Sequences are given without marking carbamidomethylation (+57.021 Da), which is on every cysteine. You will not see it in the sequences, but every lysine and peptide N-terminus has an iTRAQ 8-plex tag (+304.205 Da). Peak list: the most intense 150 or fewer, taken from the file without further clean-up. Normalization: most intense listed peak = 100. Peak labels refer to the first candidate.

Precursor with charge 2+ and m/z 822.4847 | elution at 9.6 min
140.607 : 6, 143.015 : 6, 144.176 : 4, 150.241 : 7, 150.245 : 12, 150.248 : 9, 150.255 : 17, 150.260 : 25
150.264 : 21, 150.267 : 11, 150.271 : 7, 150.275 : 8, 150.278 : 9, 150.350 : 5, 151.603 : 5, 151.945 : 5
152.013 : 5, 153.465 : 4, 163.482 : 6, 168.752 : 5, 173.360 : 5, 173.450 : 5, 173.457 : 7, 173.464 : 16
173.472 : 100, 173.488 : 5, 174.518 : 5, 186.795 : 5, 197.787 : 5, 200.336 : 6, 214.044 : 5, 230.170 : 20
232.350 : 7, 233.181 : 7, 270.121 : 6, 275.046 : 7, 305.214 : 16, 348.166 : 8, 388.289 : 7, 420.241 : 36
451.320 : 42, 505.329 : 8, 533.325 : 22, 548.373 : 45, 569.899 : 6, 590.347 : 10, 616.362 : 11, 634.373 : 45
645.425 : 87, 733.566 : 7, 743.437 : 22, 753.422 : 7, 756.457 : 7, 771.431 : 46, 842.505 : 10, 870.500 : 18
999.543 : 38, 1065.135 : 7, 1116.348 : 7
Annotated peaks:
305.214,cleaved tag
420.241,b1+
451.320,y1+
505.329,a2+
533.325,b2+
548.373,y2+
616.362,b3-H2O+
634.373,b3+
645.425,y3+
743.437,a4+
753.422,b4-H2O+
756.457,y4-H2O+
771.431,b4+
842.505,a5+
870.500,b5+
999.543,b6+
Matches:
* DLTHVEPPK	0.99
Calculated mass: 1642.9504 Da | Mass error: +2.7 ppm | Protein's organism: Saccharomyces cerevisiae | Measured neutral mass: 1642.955 Da

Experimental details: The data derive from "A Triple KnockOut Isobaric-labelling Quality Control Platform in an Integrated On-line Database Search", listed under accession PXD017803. The sample material stems from Saccharomyces cerevisiae. Digestion enzyme: trypsin. Fragmented by HCD.